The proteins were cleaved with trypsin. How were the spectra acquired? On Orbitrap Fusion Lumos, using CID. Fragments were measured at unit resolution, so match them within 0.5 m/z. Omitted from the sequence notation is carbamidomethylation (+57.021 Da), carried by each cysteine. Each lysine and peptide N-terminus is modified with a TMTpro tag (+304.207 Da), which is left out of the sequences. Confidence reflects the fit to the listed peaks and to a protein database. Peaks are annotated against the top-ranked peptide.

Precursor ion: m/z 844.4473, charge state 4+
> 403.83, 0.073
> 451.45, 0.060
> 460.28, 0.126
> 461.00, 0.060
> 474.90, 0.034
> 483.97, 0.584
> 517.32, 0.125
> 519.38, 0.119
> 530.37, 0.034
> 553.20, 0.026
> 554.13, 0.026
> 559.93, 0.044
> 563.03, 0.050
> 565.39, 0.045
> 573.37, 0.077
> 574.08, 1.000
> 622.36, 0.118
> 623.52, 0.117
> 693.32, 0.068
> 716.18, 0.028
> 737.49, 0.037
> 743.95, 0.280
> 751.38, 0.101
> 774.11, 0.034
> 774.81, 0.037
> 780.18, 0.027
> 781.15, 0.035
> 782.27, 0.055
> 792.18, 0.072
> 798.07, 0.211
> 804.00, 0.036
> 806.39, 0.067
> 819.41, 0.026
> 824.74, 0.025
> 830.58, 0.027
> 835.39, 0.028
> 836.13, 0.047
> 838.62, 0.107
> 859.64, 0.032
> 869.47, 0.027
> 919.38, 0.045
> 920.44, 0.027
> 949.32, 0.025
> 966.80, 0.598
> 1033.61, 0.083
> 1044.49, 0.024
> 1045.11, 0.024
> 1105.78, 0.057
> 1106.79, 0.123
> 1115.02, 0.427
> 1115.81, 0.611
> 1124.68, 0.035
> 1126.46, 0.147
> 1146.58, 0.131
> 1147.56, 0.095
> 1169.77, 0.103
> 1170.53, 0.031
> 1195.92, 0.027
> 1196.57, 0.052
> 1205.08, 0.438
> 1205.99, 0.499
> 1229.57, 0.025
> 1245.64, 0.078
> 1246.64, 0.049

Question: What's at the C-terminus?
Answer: Lysine, written K.

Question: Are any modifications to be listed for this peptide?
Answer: No, none to report.

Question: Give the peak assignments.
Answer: {"y1": 451.45, "y2": 565.39, "y3": 622.36, "y5": 869.47, "y6": 966.80, "y6²⁺": 483.97, "y7²⁺": 519.38, "y8": 1124.68, "y15²⁺": 1115.02, "y15³⁺": 743.95, "b4": 693.32, "b5": 806.39, "b6": 919.38, "b6²⁺": 460.28, "b7": 1033.61, "b7²⁺": 517.32, "b8": 1146.58, "b8²⁺": 574.08, "b10²⁺": 838.62, "b15²⁺": 1126.46, "b16²⁺": 1169.77, "b17²⁺": 1205.08, "b6 isotope": 920.44, "b8 isotope": 1147.56}

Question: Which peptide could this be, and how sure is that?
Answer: GGNCLLNIPKPDEAYSAPSCGNK (0.99)

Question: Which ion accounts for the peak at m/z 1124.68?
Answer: Identity of m/z 1124.68: y8 - the last 8 residues (SAPSCGNK), charge 1+.

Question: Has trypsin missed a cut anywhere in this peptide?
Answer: Missed cleavages: none.